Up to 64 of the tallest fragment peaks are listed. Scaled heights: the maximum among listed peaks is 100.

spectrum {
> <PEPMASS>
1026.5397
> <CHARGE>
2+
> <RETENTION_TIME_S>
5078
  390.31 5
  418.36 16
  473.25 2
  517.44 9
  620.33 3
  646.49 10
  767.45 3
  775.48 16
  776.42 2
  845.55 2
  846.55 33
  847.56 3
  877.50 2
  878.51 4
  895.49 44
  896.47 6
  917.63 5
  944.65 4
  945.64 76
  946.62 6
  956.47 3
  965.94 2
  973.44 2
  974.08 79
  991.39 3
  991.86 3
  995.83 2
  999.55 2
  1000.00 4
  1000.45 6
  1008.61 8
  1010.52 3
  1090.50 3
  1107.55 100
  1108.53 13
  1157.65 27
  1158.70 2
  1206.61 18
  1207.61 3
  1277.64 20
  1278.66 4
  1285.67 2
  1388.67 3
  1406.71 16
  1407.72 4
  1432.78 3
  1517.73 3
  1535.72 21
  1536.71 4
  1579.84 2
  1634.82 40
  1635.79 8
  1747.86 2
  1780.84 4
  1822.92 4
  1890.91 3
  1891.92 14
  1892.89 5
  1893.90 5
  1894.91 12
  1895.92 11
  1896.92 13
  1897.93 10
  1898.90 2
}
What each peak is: {"y4": 473.25, "y5": 620.33, "y6": 767.45, "y7": 895.49, "y8": 1010.52, "y9": 1107.55, "y10": 1206.61, "y11": 1277.64, "y12": 1406.71, "y13": 1535.72, "y14": 1634.82, "b1": 418.36, "b2": 517.44, "b3": 646.49, "b4": 775.48, "b5": 846.55, "b6": 945.64, "b8": 1157.65, "b9": 1285.67, "b10": 1432.78, "b11": 1579.84, "b13": 1780.84, "y7-H2O": 877.50, "y7-NH3": 878.51, "y9-NH3": 1090.50, "y12-H2O": 1388.67, "y13-H2O": 1517.73, "a1": 390.31, "a6": 917.63, "b4 13C": 776.42, "b5 13C": 847.56, "y7 13C": 896.47, "b6 13C": 946.62, "y9 13C": 1108.53, "b8 13C": 1158.70, "y10 13C": 1207.61, "y11 13C": 1278.66, "y12 13C": 1407.72, "y13 13C": 1536.71, "y14 13C": 1635.79}
What it could be:
  [TMTpro]-IVEEAVPDQFFSNPR | 0.99
Mods: a TMTpro tag on the N-terminus
Molecular formula: C87[13C]7H143N21[15N]2O28
Theoretical neutral mass: 2051.0648 Da
Mass error: +0.0 ppm
Share of listed intensity explained: 73%
Protein match: ABC-type polar-amino-acid transporter (KY5_5910c, A0A291QH98)
Organism: Streptomyces formicae
Residues whose order the peaks leave open: S12-N13, P14-R15

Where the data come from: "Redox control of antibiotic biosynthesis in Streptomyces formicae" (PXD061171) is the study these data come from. Taxonomy: Streptomyces formicae. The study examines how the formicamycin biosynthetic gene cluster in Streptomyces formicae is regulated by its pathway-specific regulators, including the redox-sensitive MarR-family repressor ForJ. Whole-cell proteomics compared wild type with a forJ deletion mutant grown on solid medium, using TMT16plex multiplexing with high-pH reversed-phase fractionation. Recorded for this sample: material: whole-cell biomass; medium: SFM agar; time: 5 days growth. The digesting enzyme was trypsin. The measurements used Orbitrap Eclipse as the mass spectrometer and CID for fragmentation. MS2 resolution: low (0.5 m/z tolerance).